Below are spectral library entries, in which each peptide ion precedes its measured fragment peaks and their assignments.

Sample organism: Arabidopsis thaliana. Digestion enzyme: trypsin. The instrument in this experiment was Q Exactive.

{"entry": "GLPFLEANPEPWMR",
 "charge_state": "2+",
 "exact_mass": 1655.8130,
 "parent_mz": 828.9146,
 "mz_values": [120.081, 129.102, 130.066, 130.086, 136.076, 143.118, 147.113, 159.091, 170.060, 175.119, 183.150, 201.123, 211.145, 212.103, 215.139, 217.134, 227.102, 229.101, 231.115, 233.165, 243.133, 244.167, 245.129, 261.160, 262.155, 268.166, 276.134, 284.140, 358.213, 487.253, 558.293, 572.265, 589.293, 815.387, 912.400, 929.434, 1000.468, 1111.513, 1119.583, 1120.535, 1129.512, 1219.598, 1242.593, 1389.658],
 "intensity_values": [71, 36, 7, 3, 54, 11, 16, 18, 3, 39, 7, 9, 15, 3, 6, 83, 5, 10, 3, 10, 7, 6, 81, 5, 6, 3, 3, 3, 25, 16, 6, 17, 70, 100, 3, 43, 58, 5, 5, 16, 57, 5, 44, 15],
 "ion": ["immonium F", "", "", "", "", "a2", "", "immonium W", "", "y1", "internal-LP-CO", "", "internal-LP", "internal-NP", "internal-LE-CO", "internal-PF-CO", "internal-PE", "", "", "internal-FL-CO", "internal-LE", "", "internal-PF", "internal-FL", "", "b3", "", "internal-PW", "internal-LPF", "internal-PFLE", "internal-PFLEA", "y4-NH3", "y4", "y6", "y7-NH3", "y7", "y8", "", "", "", "y9", "", "y10", "y11"]}
Probability correct: 0.99